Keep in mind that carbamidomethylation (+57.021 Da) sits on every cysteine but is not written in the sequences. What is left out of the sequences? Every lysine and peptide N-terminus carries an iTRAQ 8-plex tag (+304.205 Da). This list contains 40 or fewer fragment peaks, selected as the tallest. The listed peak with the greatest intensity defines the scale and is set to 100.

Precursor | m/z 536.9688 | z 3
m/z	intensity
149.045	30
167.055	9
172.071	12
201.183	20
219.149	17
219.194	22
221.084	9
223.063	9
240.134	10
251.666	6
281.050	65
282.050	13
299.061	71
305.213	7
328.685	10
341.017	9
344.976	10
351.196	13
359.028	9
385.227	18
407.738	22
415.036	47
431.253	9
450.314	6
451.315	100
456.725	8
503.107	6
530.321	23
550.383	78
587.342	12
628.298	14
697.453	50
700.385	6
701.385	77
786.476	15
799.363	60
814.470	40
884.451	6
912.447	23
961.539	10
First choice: S[Phospho]GVGNIFVK, firm, 99%
PTMs: phosphorylation on S1
Formula: C56[13C]14H118N17[15N]2O21P
Mass error: -3.2 ppm
Cleavages seen: 5 of 8
Measured neutral mass: 1607.885 Da
Stretches of unproven order: S1-V3, G4-N5
Matched peaks:
149.045	30	unknown
167.055	9	unknown
172.071	12	GN internal
201.183	20	unknown
219.149	17	unknown
219.194	22	unknown
221.084	9	unknown
223.063	9	unknown
240.134	10	unknown
251.666	6	unknown
281.050	65	unknown
282.050	13	unknown
299.061	71	unknown
305.213	7	tag ion
328.685	10	unknown
341.017	9	unknown
344.976	10	unknown
351.196	13	unknown
359.028	9	unknown
385.227	18	unknown
407.738	22	unknown
415.036	47	unknown
431.253	9	b2-H3PO4
450.314	6	unknown
451.315	100	y1
456.725	8	unknown
503.107	6	unknown
530.321	23	b3-H3PO4
550.383	78	y2
587.342	12	b4-H3PO4
628.298	14	b3
697.453	50	y3
700.385	6	unknown
701.385	77	b5-H3PO4
786.476	15	unknown
799.363	60	b5
814.470	40	b6-H3PO4
884.451	6	a6
912.447	23	b6
961.539	10	b7-H3PO4

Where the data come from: Sample source (organism): Phaeodactylum tricornutum. Sample conditions: material: cells; fraction: fraction 1. Analysis was carried out on LTQ Orbitrap Velos.